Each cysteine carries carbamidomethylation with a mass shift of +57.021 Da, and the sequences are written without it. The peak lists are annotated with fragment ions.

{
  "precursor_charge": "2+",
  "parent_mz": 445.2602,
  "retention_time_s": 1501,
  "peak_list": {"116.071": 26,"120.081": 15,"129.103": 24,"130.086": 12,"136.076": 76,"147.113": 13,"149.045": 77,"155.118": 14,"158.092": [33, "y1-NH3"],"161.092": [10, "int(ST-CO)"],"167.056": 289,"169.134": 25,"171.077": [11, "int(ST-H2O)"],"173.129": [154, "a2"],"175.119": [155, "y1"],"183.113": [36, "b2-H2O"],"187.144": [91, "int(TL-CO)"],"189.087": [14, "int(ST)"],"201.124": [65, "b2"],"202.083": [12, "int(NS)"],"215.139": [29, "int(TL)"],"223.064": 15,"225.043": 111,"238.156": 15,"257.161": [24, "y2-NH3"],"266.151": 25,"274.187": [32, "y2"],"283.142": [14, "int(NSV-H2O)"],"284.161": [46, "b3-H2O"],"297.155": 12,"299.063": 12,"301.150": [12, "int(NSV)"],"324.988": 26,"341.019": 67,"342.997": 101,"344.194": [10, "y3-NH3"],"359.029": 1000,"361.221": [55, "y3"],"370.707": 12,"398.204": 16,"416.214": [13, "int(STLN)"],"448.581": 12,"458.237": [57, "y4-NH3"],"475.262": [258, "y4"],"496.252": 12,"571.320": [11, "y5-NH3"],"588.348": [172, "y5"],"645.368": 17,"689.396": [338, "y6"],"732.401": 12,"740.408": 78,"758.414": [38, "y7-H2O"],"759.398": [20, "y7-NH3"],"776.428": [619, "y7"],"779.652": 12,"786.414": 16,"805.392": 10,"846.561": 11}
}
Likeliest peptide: ISTLNSVR [very strong]
Theoretical neutral mass: 888.5029 Da | Precursor error: +3.3 ppm | Intensity explained: 52% | Cleavages seen: 7 of 7 | Protein match: Glycoside hydrolase (TPE_1105, S6A3J0) | Residues the ladder does not order: none

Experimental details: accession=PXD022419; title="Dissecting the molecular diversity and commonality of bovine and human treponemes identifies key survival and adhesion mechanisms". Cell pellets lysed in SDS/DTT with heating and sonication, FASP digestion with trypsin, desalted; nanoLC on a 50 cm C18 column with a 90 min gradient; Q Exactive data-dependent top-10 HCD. Sample details: organism: Treponema pedis; material: cell pellet. The proteins underwent trypsin digestion. MS/MS acquired on Q Exactive.